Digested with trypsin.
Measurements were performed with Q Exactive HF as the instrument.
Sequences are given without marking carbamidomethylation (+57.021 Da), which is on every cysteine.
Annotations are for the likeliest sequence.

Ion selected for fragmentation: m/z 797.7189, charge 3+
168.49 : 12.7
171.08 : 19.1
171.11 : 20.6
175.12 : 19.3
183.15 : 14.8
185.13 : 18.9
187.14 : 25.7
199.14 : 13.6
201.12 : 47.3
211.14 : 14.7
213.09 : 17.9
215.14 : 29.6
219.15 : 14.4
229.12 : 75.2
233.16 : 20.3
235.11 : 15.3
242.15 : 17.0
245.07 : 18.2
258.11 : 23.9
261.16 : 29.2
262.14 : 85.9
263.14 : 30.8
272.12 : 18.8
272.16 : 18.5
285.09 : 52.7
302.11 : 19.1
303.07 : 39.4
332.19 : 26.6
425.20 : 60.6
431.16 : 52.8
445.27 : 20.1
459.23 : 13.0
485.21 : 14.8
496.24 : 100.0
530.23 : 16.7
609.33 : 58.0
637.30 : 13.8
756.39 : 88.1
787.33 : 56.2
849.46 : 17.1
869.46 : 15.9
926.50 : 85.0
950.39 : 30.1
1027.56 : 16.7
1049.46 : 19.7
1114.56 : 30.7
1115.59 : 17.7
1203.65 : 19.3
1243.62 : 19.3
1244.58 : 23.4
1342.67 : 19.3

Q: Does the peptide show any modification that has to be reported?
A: None to report.

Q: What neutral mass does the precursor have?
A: Result 2390.135 Da; calc: (m/z − 1.00728) × 3.

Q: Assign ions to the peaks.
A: y2 262.14, y3 425.20, y4 496.24, y5 609.33, y6 756.39, y7 869.46, y8 926.50, y9 1027.56, y10 1114.56, y11 1243.62, y12 1342.67, b2 302.11, b3 431.16, b4 530.23, b7 787.33, b8 950.39, b9 1049.46, int. GL 171.11, int. LA 185.13, int. VV 199.14, int. EV-CO 201.12, int. EV 229.12, int. LF-CO 233.16, int. AY 235.11, int. GAE 258.11, int. LF 261.16, int. YV 263.14, int. TGL 272.16

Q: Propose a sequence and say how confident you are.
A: WDEVGAEYVVESTGLFLAYDK
Probability correct: 0.99

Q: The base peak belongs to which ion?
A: The signal at m/z 496.24 corresponds to y4, namely the last 4 residues (AYDK), charge 1+.

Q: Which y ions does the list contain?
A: y2, y3, y4, y5, y6, y7, y8, y9, y10, y11 and y12.